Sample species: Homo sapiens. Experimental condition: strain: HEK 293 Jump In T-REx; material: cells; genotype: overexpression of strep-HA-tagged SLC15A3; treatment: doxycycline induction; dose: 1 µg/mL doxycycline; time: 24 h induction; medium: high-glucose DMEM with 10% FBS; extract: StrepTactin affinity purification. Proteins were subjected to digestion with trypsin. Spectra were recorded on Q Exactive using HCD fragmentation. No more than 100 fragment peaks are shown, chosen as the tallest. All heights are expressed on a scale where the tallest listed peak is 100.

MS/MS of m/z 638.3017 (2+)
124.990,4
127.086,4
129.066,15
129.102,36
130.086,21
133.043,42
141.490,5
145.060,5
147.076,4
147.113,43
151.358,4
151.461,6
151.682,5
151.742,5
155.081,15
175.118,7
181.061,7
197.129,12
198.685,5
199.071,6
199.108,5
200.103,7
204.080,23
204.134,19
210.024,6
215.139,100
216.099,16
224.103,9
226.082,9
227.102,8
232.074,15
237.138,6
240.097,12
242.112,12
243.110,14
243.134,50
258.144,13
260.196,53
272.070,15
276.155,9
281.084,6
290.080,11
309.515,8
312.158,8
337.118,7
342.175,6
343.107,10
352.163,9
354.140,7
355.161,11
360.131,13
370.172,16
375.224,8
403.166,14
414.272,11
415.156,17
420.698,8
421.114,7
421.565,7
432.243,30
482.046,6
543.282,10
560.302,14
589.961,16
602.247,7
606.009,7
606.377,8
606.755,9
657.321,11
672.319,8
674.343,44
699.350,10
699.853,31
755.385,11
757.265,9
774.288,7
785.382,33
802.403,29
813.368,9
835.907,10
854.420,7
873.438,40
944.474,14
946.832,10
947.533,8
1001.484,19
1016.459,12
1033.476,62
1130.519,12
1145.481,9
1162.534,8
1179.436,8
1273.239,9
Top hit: LEC[+57.0215]AQNQGDIK - 99%
Modifications: carbamidomethylation on C3
Backbone bonds with an ion: 9 of 10
Order taken from the database: L1-E2
Peak annotations: y1-H2O = 129.102; y1-NH3 = 130.086; immonium C(cam) = 133.043; y1 = 147.113; internal AQ = 200.103; internal C[+57.0215]A-CO = 204.080; a2 = 215.139; internal C[+57.0215]A = 232.074; internal QN = 243.110; b2 = 243.134; y2 = 260.196; internal EC[+57.0215]-H2O = 272.070; internal EC[+57.0215] = 290.080; internal C[+57.0215]AQ = 360.131; y3 = 375.224; b3 = 403.166; internal NQGD = 415.156; y4 = 432.243; y5-NH3 = 543.282; y5 = 560.302; y6-NH3 = 657.321; y6 = 674.343; y7-NH3 = 785.382; y7 = 802.403; y8 = 873.438; y9-NH3 = 1016.459; y9 = 1033.476; y10-NH3 = 1145.481